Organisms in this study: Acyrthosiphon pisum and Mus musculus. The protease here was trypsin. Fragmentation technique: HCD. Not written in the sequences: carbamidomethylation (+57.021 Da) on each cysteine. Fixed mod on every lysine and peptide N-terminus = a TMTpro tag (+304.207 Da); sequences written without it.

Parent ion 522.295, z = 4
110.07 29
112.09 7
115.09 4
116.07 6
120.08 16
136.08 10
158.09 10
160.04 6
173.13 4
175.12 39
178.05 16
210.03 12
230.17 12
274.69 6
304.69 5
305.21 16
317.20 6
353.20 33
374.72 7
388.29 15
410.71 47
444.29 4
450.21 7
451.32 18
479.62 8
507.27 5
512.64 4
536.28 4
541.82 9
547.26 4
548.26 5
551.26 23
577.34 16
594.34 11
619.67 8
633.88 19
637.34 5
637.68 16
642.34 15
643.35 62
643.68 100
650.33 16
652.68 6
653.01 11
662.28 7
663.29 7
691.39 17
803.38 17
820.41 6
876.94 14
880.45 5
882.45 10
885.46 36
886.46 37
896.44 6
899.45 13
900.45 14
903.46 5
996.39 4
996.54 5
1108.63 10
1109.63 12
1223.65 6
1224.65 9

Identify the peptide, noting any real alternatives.
REDDIAKVTSGMR
Confidence in the match: 0.99
Lower-ranked matches: nothing close

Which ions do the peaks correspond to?
* 112.09 = imm R-NH3
* 158.09 = y1-NH3
* 175.12 = y1
* 305.21 = tag ion
* 353.20 = b3²⁺
* 410.71 = b4²⁺
* 450.21 = y4
* 479.62 = b7³⁺
* 512.64 = b8³⁺
* 541.82 = y7²⁺
* 551.26 = y5
* 577.34 = y8²⁺
* 594.34 = b11³⁺
* 633.88 = y9²⁺
* 650.33 = y6
* 691.39 = y10²⁺
* 803.38 = b4-NH3
* 820.41 = b4

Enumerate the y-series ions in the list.
y1, y4, y5, y6, y7, y8, y9 and y10.

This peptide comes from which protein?
Xanthine dehydrogenase/oxidase (Xdh, Q00519, Mus musculus), residues 429 to 441.